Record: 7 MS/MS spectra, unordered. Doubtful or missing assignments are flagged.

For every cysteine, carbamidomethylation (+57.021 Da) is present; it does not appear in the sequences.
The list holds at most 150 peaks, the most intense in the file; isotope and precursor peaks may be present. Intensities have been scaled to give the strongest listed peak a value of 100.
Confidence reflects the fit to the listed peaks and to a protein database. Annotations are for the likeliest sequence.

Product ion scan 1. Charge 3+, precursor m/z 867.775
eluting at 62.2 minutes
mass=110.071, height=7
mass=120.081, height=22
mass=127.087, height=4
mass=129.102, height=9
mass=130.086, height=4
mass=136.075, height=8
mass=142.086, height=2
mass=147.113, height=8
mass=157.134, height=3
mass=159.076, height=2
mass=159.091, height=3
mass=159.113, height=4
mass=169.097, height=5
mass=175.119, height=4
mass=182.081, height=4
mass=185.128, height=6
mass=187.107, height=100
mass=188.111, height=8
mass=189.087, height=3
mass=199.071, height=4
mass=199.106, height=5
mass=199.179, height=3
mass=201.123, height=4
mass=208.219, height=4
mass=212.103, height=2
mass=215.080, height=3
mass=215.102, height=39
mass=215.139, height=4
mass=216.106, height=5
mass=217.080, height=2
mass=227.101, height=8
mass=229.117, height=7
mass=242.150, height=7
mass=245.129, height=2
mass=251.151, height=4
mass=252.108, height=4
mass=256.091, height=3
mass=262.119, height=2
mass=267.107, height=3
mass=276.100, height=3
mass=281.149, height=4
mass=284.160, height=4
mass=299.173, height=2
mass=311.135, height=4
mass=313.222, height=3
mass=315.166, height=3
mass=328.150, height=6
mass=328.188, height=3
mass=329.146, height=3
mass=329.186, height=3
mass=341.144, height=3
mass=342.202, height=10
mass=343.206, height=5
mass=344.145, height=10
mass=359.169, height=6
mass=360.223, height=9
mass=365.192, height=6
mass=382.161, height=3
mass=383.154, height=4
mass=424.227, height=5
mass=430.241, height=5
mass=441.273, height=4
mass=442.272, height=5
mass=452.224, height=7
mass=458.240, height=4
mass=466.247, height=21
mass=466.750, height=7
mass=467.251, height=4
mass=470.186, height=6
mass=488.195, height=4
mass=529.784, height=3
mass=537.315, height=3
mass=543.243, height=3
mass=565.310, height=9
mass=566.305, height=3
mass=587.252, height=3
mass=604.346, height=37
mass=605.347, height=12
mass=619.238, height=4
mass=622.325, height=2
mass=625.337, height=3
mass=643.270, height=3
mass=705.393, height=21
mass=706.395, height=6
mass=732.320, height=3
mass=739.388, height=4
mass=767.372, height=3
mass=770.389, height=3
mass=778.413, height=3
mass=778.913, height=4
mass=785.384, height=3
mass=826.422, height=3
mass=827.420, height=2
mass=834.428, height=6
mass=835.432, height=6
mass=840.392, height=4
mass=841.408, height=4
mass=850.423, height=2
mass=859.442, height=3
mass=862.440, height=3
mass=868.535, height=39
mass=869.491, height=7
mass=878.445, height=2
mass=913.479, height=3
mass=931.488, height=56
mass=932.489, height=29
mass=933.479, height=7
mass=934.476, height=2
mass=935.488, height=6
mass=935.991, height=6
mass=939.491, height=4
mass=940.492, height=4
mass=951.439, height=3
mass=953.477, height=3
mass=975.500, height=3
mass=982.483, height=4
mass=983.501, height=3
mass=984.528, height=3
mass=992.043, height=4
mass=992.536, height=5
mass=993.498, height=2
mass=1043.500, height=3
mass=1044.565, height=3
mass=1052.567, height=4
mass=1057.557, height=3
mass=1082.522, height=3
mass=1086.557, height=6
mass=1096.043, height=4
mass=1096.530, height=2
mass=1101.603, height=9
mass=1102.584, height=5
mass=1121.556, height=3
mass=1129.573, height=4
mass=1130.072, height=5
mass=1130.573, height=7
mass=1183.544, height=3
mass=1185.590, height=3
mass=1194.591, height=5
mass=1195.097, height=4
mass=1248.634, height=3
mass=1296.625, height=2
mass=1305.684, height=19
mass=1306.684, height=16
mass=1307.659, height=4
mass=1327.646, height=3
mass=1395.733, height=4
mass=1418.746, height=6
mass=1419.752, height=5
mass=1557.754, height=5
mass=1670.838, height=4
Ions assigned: 110.071 (immonium H), 120.081 (immonium F), 129.102 (y(1)-H2O), 130.086 (y(1)-NH3), 147.113 (y(1)), 187.107 (a(2)), 188.111 (a(2) iso1), 189.087 (internal ES-CO), 199.071 (internal ES-H2O), 199.106 (internal TP), 201.123 (internal LS), 215.102 (b(2)), 216.106 (b(2) iso1), 217.080 (internal ES), 227.101 (internal PE), 229.117 (internal VE), 245.129 (internal ML), 251.151 (internal HI), 252.108 (internal NH), 262.119 (internal GFG), 276.100 (internal SGM), 315.166 (internal SIN), 328.150 (internal PET), 344.145 (b(3)), 359.169 (internal PFGG), 360.223 (y(4)), 365.192 (internal INH), 452.224 (internal SINH), 458.240 (internal PFGGV), 466.247 (y(9)++), 466.750 (y(9)++ iso1), 467.251 (y(9)++ iso2), 470.186 (b(5)-H2O), 488.195 (b(5)), 604.346 (y(6)), 605.347 (y(6) iso1), 619.238 (b(6)), 705.393 (y(7)), 706.395 (y(7) iso1), 732.320 (b(7)), 778.413 (y(15)++), 778.913 (y(15)++ iso1), 826.422 (y(16)-H2O++), 834.428 (y(8)), 835.432 (y(8) iso1), 913.479 (y(9)-H2O), 931.488 (y(9)), 932.489 (y(9) iso1), 935.488 (y(18)++), 935.991 (y(18)++ iso1), 992.043 (y(19)++), 992.536 (y(19)++ iso1), 1044.565 (y(10)), 1057.557 (y(20)++), 1101.603 (y(11)), 1121.556 (b(21)++), 1129.573 (y(22)++), 1130.072 (y(22)++ iso1), 1130.573 (y(22)++ iso2), 1183.544 (b(11)), 1185.590 (y(23)-NH3++), 1296.625 (b(12)), 1305.684 (y(13)), 1306.684 (y(13) iso1), 1418.746 (y(14)), 1419.752 (y(14) iso1), 1557.754 (b(15)), 1670.838 (b(16))
Candidate: DVESGMLSINHIGFGLPETPFGGVK
Est. probability: 0.99
PTMs: none
Monoisotopic mass: 2600.2945 Da
Observed mass: 2600.303 Da
Stretches of unproven order: D1-V2, S4-G5, S8-N10, G13-F14, P20-F21, G22-V24

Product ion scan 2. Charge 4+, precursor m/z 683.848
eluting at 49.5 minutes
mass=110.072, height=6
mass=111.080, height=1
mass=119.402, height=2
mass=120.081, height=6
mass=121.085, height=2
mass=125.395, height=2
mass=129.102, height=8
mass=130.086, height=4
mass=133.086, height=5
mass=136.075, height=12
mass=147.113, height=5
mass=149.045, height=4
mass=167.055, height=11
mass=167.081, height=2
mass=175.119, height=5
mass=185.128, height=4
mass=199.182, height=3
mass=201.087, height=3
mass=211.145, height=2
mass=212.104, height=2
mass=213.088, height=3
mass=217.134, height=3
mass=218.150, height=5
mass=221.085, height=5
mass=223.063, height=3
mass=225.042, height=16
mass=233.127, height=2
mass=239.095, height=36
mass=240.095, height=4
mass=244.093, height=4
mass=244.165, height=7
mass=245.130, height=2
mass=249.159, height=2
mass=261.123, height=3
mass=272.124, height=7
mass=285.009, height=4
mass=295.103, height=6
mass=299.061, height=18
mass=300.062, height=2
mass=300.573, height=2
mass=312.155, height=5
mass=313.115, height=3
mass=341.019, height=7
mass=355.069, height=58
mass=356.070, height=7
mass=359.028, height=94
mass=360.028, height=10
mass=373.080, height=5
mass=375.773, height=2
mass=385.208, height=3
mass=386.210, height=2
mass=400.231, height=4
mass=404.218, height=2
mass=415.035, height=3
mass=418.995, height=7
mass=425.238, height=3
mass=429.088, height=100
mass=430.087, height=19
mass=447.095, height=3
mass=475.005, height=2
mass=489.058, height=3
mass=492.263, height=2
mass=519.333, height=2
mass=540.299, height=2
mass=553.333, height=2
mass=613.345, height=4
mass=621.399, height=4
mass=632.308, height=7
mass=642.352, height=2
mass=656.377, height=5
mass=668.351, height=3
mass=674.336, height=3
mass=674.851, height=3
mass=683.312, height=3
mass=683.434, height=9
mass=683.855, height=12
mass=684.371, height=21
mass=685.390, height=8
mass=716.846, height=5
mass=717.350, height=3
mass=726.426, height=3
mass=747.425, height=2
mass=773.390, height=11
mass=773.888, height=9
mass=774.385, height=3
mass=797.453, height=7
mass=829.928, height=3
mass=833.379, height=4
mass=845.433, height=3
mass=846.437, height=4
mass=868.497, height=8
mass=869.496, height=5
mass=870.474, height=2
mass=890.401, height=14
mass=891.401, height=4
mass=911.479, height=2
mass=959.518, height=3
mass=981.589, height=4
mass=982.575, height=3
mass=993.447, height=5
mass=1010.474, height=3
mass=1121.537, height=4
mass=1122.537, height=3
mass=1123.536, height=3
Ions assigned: 120.081 (b(3)-H2O++), 129.102 (y(1)-H2O), 130.086 (y(1)-NH3), 147.113 (y(1)), 218.150 (y(2)), 404.218 (y(4)), 632.308 (y(6)), 716.846 (b(13)++), 717.350 (b(13)++ iso1), 773.390 (b(14)++), 773.888 (b(14)++ iso1), 774.385 (b(14)++ iso2), 829.928 (b(15)++), 833.379 (y(9)), 870.474 (y(18)++), 890.401 (y(10)), 891.401 (y(10) iso1), 993.447 (b(9)), 1121.537 (b(10)), 1122.537 (b(10) iso1), 1123.536 (b(10) iso2)
Candidate: KGAEQMNSFKPDVIIALGGGSPMDAAK
Est. probability: 0.90
PTMs: none
Monoisotopic mass: 2731.3673 Da
Observed mass: 2731.363 Da
Stretches of unproven order: K1-F9, P11-V13, A16-L17, G19-S21, P22-M23, D24-A25

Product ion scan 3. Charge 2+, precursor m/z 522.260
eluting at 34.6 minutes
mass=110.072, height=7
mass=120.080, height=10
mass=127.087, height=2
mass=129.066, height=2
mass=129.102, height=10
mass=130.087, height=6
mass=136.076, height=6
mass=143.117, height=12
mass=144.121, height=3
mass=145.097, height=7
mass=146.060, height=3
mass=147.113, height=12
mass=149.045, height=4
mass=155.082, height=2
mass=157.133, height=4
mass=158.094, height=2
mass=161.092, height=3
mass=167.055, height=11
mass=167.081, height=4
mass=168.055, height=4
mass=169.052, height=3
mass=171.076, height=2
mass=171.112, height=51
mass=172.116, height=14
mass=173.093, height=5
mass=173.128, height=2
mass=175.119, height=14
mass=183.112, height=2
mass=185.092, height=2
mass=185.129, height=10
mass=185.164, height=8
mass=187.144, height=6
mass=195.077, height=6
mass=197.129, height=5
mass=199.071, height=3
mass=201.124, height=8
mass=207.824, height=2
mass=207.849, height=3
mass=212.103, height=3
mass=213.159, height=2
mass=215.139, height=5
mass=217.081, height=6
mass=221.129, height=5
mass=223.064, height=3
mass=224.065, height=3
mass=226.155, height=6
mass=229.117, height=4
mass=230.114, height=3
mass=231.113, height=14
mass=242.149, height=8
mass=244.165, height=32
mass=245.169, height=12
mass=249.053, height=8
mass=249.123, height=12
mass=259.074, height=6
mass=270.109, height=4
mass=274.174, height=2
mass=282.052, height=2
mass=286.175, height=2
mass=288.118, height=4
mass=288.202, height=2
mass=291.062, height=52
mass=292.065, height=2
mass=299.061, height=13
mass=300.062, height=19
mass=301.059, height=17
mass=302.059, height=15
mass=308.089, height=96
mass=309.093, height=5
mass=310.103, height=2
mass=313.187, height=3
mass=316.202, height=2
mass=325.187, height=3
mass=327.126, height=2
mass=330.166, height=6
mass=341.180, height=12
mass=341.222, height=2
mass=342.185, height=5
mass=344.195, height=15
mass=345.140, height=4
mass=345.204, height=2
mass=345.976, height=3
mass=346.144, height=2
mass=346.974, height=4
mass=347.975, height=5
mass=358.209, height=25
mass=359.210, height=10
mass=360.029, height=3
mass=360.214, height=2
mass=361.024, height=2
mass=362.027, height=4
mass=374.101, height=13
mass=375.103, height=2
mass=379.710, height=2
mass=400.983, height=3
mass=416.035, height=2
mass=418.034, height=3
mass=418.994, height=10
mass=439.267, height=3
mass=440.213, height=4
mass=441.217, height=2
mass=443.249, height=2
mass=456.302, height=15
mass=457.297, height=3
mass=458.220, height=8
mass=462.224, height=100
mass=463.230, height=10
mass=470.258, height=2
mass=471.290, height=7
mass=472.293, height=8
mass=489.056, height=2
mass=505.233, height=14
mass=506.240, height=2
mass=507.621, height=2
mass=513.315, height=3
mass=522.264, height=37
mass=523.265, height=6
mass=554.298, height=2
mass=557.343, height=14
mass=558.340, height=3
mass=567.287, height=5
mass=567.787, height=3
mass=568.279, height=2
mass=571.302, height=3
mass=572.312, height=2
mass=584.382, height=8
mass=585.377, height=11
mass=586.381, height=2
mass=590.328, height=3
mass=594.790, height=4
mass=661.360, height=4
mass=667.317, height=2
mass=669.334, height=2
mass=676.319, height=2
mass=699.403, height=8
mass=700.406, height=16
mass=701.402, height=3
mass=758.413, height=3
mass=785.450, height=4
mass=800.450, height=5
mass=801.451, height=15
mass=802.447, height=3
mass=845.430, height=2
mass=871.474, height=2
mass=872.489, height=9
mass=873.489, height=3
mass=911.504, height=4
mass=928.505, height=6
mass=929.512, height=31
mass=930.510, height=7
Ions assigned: 158.094 (y(1)-NH3), 175.119 (y(1)), 195.077 (b(2)-CH4SO), 259.074 (b(2)), 288.202 (y(2)), 310.103 (b(3)-CH4SO), 374.101 (b(3)), 375.103 (b(3) iso1), 439.267 (y(4)-NH3), 522.264 (parent++), 557.343 (y(5)), 785.450 (y(7))
Candidate: [-17.0265]-QM[+15.9949]DITPAIR
Est. probability: 0.55
Other contenders: SQIENNNPK, 0.05; none of these, 0.40
More than one sequence is compatible with the scan.
Observed mass: 1042.505 Da

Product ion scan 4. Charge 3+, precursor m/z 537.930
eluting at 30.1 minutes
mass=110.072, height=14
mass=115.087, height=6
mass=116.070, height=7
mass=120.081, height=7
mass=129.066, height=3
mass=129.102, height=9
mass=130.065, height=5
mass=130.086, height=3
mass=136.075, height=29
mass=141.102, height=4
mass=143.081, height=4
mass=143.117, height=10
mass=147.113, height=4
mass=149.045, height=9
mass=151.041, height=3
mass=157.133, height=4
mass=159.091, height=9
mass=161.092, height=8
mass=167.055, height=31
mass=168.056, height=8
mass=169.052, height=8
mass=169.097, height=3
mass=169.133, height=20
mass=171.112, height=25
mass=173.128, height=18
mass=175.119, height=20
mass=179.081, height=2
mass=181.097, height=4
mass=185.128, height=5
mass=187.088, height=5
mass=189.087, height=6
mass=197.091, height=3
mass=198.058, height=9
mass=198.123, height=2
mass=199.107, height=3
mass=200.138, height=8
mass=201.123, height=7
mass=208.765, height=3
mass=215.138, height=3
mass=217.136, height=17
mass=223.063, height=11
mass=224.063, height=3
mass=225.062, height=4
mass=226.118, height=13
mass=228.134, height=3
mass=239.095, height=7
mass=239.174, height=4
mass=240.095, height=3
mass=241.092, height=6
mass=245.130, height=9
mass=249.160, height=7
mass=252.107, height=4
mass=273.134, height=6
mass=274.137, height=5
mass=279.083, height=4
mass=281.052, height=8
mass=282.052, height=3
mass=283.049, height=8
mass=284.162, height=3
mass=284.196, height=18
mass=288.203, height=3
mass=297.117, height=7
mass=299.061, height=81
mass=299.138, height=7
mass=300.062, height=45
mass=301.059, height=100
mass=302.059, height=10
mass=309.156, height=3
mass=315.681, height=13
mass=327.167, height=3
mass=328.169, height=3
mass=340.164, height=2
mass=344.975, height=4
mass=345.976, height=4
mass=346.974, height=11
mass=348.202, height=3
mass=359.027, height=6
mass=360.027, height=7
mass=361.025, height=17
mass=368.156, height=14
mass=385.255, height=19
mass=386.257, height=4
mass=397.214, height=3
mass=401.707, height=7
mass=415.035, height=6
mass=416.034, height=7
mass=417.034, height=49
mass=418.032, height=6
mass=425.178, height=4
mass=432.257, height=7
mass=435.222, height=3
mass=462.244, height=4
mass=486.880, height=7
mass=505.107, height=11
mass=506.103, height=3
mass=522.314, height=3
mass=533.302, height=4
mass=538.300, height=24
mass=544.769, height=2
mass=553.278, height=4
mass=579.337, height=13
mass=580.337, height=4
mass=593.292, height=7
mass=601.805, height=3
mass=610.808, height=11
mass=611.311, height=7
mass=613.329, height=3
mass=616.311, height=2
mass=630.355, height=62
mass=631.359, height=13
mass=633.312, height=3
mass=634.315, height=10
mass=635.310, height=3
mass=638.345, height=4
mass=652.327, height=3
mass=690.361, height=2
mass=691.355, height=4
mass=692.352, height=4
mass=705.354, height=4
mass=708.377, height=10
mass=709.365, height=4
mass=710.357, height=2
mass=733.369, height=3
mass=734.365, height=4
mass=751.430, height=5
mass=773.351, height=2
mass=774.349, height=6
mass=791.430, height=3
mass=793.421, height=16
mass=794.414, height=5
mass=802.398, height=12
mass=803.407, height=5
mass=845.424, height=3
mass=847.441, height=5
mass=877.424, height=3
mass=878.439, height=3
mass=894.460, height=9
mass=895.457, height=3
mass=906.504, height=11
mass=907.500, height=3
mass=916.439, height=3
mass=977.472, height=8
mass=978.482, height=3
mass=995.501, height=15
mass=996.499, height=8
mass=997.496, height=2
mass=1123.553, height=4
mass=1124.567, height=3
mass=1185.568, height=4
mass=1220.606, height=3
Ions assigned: 110.072 (immonium H), 159.091 (immonium W), 175.119 (y(1)), 217.136 (a(2)), 245.130 (b(2)), 288.203 (y(2)), 328.169 (b(3)-CH4SO), 385.255 (y(3)), 386.257 (y(3) iso1), 522.314 (y(4)), 553.278 (y(9)-H2O++), 579.337 (y(5)), 580.337 (y(5) iso1), 601.805 (y(10)-H2O++), 610.808 (y(10)++), 611.311 (y(10)++ iso1), 690.361 (y(6)-H2O), 691.355 (y(6)-NH3), 708.377 (y(6)), 877.424 (y(7)-NH3), 894.460 (y(7)), 895.457 (y(7) iso1), 995.501 (y(8)), 996.499 (y(8) iso1), 997.496 (y(8) iso2), 1123.553 (y(9)), 1220.606 (y(10))
Candidate: IMM[+15.9949]PQTWEGHPLR
Est. probability: 0.85
Other contenders: none of these, 0.15
PTMs: oxidation on M3
Monoisotopic mass: 1610.7698 Da
Observed mass: 1610.768 Da
Stretches of unproven order: I1-M2

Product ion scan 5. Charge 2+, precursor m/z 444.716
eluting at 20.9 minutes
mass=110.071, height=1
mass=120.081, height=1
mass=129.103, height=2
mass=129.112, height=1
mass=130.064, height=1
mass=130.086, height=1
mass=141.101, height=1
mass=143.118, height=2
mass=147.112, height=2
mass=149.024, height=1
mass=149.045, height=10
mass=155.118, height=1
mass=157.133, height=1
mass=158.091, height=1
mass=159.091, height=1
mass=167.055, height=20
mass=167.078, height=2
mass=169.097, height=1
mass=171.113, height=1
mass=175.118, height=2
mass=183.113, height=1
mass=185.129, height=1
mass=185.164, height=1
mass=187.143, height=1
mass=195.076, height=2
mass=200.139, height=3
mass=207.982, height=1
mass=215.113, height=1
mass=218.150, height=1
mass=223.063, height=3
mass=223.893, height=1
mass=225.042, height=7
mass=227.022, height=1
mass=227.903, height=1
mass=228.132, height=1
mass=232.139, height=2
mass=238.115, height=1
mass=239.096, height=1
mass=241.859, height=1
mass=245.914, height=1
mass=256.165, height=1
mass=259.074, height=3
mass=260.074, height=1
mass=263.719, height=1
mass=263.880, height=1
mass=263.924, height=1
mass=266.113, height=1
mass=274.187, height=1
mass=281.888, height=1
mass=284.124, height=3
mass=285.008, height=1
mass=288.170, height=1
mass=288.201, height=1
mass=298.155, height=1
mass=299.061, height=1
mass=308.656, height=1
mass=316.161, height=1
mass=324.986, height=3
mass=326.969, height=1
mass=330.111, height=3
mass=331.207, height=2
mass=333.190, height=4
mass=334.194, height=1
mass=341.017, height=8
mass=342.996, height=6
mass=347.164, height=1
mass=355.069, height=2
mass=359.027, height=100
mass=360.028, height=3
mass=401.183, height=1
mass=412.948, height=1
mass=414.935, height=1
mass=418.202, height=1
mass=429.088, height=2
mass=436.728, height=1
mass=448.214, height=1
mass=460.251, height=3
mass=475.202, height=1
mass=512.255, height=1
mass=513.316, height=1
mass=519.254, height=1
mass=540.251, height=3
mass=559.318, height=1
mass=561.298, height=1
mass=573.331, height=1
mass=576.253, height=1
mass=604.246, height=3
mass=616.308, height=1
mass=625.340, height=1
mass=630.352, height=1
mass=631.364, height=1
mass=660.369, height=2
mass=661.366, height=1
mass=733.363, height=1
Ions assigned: 129.112 (immonium R), 158.091 (y(1)-NH3), 175.118 (y(1)), 195.076 (b(2)-CH4SO), 215.113 (y(2)-NH3), 232.139 (y(2)), 259.074 (b(2)), 260.074 (b(2) iso1), 266.113 (b(3)-CH4SO), 330.111 (b(3)), 331.207 (y(3)), 460.251 (y(4)), 559.318 (y(5)), 630.352 (y(6))
Candidate: [-17.0265]-QM[+15.9949]AVEVGR
Est. probability: 0.90
PTMs: cyclisation to pyroglutamate on the N-terminus and oxidation on M2
Monoisotopic mass: 887.4171 Da
Observed mass: 887.417 Da
Stretches of unproven order: Q1-M2

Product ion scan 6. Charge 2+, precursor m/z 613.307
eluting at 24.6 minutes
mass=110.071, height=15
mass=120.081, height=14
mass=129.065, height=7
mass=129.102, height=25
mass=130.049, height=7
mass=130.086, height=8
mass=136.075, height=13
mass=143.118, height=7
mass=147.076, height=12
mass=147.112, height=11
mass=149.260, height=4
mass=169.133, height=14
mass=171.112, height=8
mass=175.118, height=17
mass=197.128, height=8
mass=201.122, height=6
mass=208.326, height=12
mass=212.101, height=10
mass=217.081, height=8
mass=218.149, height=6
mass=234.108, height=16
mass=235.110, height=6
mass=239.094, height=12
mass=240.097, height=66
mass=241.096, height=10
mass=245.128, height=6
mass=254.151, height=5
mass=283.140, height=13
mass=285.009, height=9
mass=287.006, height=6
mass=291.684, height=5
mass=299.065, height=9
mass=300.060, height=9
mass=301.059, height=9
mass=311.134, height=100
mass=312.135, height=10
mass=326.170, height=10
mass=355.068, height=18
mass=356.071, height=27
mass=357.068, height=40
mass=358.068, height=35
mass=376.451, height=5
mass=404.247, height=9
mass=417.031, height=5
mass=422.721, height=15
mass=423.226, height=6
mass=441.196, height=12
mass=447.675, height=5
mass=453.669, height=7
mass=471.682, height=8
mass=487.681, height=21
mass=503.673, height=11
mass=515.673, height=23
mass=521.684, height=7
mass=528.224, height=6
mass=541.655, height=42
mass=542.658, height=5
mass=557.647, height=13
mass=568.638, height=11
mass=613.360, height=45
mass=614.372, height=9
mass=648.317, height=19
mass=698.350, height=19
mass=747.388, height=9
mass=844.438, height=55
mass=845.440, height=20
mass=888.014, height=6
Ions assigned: 129.102 (y(1)-H2O), 130.086 (y(1)-NH3), 147.112 (y(1)), 201.122 (y(2)-NH3), 212.101 (a(2)), 218.149 (y(2)), 240.097 (b(2)), 283.140 (a(3)), 311.134 (b(3)), 312.135 (b(3) iso1), 326.170 (internal PVE), 404.247 (y(4)), 422.721 (y(8)++), 423.226 (y(8)++ iso1), 441.196 (internal PVED), 528.224 (internal PVEDS), 648.317 (y(6)), 747.388 (y(7)), 844.438 (y(8)), 845.440 (y(8) iso1)
Candidate: [-17.0265]-QQAAPVEDSVAK
Est. probability: 0.99
PTMs: cyclisation to pyroglutamate on the N-terminus
Monoisotopic mass: 1224.5986 Da
Observed mass: 1224.599 Da
Stretches of unproven order: Q1-Q2, E7-D8, S9-V10

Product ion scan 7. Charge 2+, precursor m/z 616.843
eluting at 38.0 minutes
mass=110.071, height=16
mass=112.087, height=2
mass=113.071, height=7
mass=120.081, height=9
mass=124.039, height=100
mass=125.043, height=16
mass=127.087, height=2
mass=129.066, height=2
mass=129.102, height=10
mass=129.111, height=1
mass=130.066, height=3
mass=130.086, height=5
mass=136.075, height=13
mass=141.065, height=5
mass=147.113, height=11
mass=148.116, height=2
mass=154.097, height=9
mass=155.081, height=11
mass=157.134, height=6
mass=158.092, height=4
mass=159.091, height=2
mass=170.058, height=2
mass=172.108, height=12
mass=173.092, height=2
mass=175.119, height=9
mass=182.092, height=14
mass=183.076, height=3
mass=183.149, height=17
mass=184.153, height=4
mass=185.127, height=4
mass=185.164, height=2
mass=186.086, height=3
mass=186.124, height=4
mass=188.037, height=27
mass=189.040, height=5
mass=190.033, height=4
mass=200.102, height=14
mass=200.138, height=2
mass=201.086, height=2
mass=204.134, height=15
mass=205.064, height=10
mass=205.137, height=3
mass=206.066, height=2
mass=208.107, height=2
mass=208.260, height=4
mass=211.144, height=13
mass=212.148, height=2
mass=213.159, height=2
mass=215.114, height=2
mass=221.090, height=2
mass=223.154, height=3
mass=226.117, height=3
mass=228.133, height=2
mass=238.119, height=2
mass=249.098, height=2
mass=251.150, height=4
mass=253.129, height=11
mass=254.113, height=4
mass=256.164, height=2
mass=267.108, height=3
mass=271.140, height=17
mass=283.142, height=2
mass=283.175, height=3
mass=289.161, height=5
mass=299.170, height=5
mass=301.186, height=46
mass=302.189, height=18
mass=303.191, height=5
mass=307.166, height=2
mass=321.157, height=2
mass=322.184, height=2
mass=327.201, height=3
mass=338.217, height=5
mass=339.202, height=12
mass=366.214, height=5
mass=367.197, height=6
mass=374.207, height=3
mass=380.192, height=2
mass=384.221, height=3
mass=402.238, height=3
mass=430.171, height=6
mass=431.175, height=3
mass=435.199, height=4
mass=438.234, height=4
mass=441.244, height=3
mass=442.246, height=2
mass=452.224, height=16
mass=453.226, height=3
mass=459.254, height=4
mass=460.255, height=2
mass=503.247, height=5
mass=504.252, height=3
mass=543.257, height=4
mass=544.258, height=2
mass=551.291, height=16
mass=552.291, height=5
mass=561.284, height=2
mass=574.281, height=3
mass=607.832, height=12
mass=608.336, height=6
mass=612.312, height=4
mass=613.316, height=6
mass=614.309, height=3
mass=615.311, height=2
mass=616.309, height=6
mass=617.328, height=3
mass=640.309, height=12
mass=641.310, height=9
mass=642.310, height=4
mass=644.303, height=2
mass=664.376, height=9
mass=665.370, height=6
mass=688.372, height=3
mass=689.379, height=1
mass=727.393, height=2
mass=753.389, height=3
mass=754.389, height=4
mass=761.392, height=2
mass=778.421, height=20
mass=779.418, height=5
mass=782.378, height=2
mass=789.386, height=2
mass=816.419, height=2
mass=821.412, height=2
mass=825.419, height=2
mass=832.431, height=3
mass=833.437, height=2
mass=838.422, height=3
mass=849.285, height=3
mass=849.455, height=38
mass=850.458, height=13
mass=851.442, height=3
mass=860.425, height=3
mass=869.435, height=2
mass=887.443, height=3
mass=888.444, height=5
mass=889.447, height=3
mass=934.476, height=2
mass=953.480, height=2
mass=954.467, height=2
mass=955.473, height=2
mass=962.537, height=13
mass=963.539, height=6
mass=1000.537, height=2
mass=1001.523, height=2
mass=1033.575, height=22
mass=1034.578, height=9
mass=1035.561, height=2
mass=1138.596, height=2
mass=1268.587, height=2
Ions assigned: 112.087 (immonium R-NH3), 129.111 (immonium R), 136.075 (immonium Y), 158.092 (y(1)-NH3), 172.108 (a(2)), 175.119 (y(1)), 182.092 (b(2)-H2O), 183.076 (b(2)-NH3), 200.102 (b(2)), 215.114 (y(2)-NH3), 253.129 (b(3)-H2O), 254.113 (b(3)-NH3), 256.164 (internal AAI), 271.140 (b(3)), 289.161 (y(3)), 299.170 (internal IAN), 327.201 (internal NLV), 366.214 (b(4)-H2O), 367.197 (b(4)-NH3), 384.221 (b(4)), 435.199 (y(4)-NH3), 438.234 (b(5)-NH3), 452.224 (y(4)), 453.226 (y(4) iso1), 551.291 (y(5)), 552.291 (y(5) iso1), 607.832 (parent-H2O++), 608.336 (parent-H2O++ iso1), 664.376 (y(6)), 761.392 (y(7)-NH3), 778.421 (y(7)), 779.418 (y(7) iso1), 832.431 (y(8)-NH3), 833.437 (y(8)-NH3 iso1), 849.455 (y(8)), 850.458 (y(8) iso1), 962.537 (y(9)), 963.539 (y(9) iso1), 1033.575 (y(10)), 1034.578 (y(10) iso1)
Candidate: QAAIANLVYGGR
Est. probability: 0.99
PTMs: none
Monoisotopic mass: 1231.6673 Da
Observed mass: 1231.671 Da
Stretches of unproven order: Q1-A2

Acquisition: The enzyme used for digestion was trypsin. Precursors were fragmented using HCD; instrument: Q Exactive.